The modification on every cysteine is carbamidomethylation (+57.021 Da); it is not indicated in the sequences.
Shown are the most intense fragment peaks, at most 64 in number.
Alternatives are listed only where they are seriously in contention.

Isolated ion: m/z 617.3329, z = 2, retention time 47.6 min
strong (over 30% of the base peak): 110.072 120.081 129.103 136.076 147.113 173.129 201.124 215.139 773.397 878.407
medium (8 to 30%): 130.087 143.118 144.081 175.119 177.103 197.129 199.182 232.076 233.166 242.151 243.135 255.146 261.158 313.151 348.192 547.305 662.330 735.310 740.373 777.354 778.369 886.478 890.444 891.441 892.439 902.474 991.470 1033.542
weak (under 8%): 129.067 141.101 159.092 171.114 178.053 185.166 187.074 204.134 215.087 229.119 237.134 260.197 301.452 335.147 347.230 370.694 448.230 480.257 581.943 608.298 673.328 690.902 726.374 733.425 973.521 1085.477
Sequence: SLFLGNLNNNK
Match probability: 99%
PTMs: none; Mass error: -0.1 ppm; Share of listed intensity explained: 37%; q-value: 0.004; Protein match: Nucleolin (ncl, F1R6L6); Neutral mass: 1232.651 Da; Specificity: one end was not made by the enzyme; Stretches of unproven order: S1-L2, G5-N9
Peak identities: 120.081 is Imm-F, 129.103 is y1-H2O+, 201.124 is b2+, 173.129 is a2+, 773.397 is y7+, 147.113 is y1+, 886.478 is y8+, 130.087 is y1-NH3+, 261.158 is y2+, 348.192 is b3+, 1033.542 is y9+, 973.521 is b9+

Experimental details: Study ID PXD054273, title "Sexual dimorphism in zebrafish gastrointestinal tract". Taxonomy: Danio rerio. The sample: material: gastrointestinal tract. Digestion enzyme: trypsin. For these measurements the instrument was Q Exactive HF and fragmentation was done by HCD.